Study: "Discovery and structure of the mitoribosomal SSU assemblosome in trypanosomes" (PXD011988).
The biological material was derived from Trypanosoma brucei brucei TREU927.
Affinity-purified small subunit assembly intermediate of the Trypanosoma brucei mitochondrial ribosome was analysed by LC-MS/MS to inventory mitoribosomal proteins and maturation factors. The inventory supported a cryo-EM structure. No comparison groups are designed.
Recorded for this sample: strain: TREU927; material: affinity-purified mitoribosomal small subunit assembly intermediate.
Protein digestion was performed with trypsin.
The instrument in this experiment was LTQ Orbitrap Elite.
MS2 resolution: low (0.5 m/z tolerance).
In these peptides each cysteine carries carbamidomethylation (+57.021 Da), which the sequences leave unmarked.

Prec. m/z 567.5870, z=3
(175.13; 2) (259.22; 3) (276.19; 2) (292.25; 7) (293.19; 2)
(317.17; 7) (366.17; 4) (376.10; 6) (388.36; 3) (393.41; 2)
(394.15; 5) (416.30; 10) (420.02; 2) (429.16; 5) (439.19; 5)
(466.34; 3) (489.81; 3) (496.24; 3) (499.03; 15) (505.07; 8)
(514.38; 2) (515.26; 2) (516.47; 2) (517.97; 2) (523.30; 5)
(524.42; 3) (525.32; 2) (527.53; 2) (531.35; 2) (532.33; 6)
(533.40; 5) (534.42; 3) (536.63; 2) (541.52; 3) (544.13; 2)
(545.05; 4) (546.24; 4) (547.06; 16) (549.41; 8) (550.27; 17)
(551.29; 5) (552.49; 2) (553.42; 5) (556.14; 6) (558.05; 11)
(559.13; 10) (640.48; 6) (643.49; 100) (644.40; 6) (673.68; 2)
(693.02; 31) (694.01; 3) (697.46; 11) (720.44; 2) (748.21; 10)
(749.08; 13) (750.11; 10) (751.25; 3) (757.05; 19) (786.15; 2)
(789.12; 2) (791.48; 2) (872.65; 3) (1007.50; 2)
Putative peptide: TSQVPQCEHCEAVR
How sure: 90%
Mods: only the fixed ones; Elemental formula: C67H109N23O25S2; Explained intensity: 45%; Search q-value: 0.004; From protein: RanBP2-type domain-containing protein (Tb10.406.0230, Q389R0); Location: 910-923; Precursor neutral mass: 1699.739 Da
Peak annotations: {"643.49": "y10++", "693.02": "y11++", "757.05": "y12++", "499.03": "y12-H2O+++", "416.30": "b4", "748.21": "y12-H2O++ or y12-NH3++", "505.07": "y12+++", "317.17": "b3", "496.24": "b5-NH3", "175.13": "y1"}